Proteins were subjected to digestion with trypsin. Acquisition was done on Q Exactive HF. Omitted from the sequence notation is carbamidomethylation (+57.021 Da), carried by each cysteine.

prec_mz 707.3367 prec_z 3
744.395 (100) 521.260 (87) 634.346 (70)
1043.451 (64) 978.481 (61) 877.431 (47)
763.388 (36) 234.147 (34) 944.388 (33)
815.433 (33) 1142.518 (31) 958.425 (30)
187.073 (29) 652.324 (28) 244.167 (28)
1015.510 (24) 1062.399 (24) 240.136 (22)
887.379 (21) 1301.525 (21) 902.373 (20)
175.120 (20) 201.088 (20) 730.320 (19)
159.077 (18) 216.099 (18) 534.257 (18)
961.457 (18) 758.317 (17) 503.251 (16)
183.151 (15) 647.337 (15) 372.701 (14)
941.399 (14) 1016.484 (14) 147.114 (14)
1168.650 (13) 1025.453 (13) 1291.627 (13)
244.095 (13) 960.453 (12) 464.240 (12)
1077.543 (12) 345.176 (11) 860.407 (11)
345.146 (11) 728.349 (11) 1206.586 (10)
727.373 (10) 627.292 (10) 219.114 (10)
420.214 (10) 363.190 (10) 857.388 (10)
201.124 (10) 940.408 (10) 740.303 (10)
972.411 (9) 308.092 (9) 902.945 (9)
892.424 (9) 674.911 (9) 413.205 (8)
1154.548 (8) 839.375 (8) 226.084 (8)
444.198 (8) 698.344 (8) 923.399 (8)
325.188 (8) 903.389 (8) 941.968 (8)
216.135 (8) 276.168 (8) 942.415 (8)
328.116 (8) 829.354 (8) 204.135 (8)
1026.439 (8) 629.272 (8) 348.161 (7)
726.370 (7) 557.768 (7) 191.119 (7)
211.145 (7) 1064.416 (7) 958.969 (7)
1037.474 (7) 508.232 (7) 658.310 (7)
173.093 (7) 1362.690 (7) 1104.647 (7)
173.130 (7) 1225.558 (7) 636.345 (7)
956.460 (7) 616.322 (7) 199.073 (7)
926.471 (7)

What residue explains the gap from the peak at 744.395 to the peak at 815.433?
The residue mass of alanine (A) is 71.037, which matches the gap of 71.038.

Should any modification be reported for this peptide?
Nope.

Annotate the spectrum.
744.395 → y_7
815.433 → y_8
958.425 → b_9
1015.510 → y_10
887.379 → b_8
534.257 → y_5
647.337 → y_6
372.701 → y_7(2+)
941.399 → b_9-17
147.114 → y_1
345.146 → TDQ internal
727.373 → y_7-17
420.214 → y_4
940.408 → b_9-18
325.188 → PIN internal
204.135 → y_2
348.161 → FAE internal
658.310 → b_6
926.471 → y_9-18

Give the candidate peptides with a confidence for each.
{"LTDQEANDAFAEAPINSEGK": "99%"}